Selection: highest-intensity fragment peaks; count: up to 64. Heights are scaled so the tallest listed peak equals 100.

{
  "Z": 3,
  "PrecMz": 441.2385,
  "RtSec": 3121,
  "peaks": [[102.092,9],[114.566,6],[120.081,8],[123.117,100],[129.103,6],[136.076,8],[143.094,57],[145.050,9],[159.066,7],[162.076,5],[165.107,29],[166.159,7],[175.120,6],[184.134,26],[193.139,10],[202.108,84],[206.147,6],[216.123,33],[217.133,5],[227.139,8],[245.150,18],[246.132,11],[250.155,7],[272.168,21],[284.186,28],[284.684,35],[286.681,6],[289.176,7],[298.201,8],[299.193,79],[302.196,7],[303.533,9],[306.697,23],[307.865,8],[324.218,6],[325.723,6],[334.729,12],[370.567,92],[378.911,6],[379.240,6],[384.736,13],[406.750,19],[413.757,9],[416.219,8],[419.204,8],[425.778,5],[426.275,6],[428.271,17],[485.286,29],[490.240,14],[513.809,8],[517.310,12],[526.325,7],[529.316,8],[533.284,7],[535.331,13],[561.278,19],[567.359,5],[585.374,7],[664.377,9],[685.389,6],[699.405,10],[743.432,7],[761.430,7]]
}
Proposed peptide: RFDAAPFTLQR 90%
Calculated monoisotopic mass: 1320.6939 Da
Precursor mass error: -0.1 ppm
Bond coverage: 6 of 10
Species: Ectocarpus siliculosus
Residues whose order the peaks leave open: R1-D3, T8-Q10
Fragment ions: y1+ (175.120) | y4+ (517.310) | y5+ (664.377) | y6+ (761.430) | b3+ (419.204) | b4+ (490.240) | b5+ (561.278) | y4-H2O++ (250.155) | a5+ (533.284) | imm F (120.081)

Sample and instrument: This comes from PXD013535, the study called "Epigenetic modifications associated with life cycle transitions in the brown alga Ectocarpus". Material from Ectocarpus siliculosus was analysed. The sample: strain: Ec32; material: histones from isolated nuclei; extract: acid-extracted histones, SDS-PAGE gel band, protease digest. The peptides come from proteins digested with trypsin. The instrument in this experiment was Q Exactive HF-X; ions were fragmented by HCD.